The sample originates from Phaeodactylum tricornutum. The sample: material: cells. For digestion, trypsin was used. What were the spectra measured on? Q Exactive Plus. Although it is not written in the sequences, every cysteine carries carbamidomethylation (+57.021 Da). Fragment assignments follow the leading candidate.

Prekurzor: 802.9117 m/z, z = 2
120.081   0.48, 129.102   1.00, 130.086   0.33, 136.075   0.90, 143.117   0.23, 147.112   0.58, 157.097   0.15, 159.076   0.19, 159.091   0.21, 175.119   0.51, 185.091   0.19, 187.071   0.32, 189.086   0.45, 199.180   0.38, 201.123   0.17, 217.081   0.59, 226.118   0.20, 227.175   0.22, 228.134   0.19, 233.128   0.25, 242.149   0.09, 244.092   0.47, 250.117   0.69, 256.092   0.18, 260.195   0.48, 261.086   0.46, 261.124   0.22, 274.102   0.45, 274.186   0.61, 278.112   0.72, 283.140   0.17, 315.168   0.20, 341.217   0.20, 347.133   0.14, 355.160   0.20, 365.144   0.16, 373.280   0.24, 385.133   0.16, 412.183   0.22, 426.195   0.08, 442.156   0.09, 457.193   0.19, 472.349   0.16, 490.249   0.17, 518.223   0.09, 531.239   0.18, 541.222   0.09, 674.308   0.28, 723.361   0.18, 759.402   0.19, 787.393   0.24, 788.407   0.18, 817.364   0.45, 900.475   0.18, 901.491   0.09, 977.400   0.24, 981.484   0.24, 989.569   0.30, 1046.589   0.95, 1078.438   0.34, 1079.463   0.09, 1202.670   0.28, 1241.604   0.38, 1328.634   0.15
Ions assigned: y1-H2O (129.102) | y1-NH3 (130.086) | immonium Y (136.075) | y1 (147.112) | a2 (189.086) | b2 (217.081) | internal-GEG (244.092) | b3-H2O (256.092) | y2 (260.195) | b3 (274.102) | internal-GPQ (283.140) | internal-PQE (355.160) | y3 (373.280) | b4-H2O (385.133) | internal-GPQE (412.183) | b5-H2O (442.156) | y4 (472.349) | internal-PQEY (518.223) | b6-H2O (541.222) | y14++ (759.402) | y8 (989.569) | y9 (1046.589) | y11 (1202.670)
Likeliest peptide: SEGEGVGPQEYVLIK, probability 0.99
Modifications: none | Calculated monoisotopic mass: 1603.8094 Da | Mass error: -0.3 ppm | Matched intensity: 44% | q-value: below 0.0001 | Protein: leucine--tRNA ligase (PTTT1_LOCUS47273, A0A8J9XBW5) | Protein positions: 162-176 | Protein's organism: Phaeodactylum tricornutum | Neutral mass: 1603.809 Da | Order not fixed by the main ion series: G5-V6, P8-Y11